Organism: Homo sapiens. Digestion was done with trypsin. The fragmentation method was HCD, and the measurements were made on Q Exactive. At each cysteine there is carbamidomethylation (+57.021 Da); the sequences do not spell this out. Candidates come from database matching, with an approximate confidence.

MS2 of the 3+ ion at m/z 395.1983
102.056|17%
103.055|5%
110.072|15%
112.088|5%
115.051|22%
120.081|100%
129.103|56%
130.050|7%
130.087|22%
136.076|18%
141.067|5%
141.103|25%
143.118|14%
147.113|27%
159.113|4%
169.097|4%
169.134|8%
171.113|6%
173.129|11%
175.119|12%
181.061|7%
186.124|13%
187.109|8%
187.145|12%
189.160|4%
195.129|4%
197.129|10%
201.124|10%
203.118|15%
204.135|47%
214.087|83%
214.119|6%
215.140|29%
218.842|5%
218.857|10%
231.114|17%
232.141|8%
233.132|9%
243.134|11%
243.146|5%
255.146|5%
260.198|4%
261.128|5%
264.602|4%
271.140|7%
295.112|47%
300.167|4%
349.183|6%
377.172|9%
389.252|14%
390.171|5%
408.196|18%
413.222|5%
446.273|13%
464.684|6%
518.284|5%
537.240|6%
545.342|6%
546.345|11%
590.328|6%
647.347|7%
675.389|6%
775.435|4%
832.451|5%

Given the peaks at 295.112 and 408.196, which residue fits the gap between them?
gap=113.084; residue=leucine or isoleucine (L/I); residue mass=113.084

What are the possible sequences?
1. FM(ox)LESNK(gg)GK: 99%

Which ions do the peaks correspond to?
* 102.056 = E immonium
* 120.081 = F immonium
* 129.103 = y1-H2O
* 130.087 = y1-NH3
* 147.113 = y1
* 186.124 = y2-H2O
* 187.109 = y2-NH3
* 204.135 = y2
* 231.114 = b2-CH4SO
* 295.112 = b2
* 390.171 = internal-M(ox)LE
* 408.196 = b3
* 446.273 = y3
* 537.240 = b4
* 647.347 = y5

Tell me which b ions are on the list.
b2, b3 and b4.

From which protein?
LIX1-like protein (LIX1L, Q8IVB5), residues 217 to 225.

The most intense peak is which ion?
At m/z 120.081 the ion is F immonium, which denotes the immonium ion of phenylalanine.

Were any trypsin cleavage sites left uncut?
No site was missed.